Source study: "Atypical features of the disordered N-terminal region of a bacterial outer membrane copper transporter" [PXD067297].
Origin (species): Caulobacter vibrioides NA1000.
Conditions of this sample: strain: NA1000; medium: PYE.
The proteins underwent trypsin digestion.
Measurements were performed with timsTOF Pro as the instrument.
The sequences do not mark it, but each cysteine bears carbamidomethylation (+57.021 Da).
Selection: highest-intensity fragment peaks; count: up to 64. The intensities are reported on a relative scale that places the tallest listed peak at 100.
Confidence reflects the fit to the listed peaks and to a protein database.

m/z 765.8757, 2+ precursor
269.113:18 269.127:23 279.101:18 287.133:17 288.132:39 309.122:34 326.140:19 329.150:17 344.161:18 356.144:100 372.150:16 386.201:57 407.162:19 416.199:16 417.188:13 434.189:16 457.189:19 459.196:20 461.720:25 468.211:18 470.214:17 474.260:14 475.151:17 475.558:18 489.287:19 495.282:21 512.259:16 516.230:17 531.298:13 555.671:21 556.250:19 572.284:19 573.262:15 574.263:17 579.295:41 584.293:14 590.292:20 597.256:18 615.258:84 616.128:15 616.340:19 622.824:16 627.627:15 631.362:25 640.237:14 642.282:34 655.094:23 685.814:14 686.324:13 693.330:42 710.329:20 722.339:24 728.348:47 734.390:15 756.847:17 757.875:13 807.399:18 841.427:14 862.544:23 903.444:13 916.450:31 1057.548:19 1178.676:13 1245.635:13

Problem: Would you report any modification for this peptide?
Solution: Nope.

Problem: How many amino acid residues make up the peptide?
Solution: It has 15 residues.

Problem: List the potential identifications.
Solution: NATVGFNVIGTTSSY [confident]

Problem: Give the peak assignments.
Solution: y2 (269.11); b3-H2O (269.13); b3 (287.13); y3 (356.14); b4 (386.20); y4 (457.19); b6-H2O (572.28); b6-NH3 (573.26); b6 (590.29); y6-H2O (597.26); y6 (615.26); b7-H2O (686.32); y7-H2O (710.33); y7 (728.35)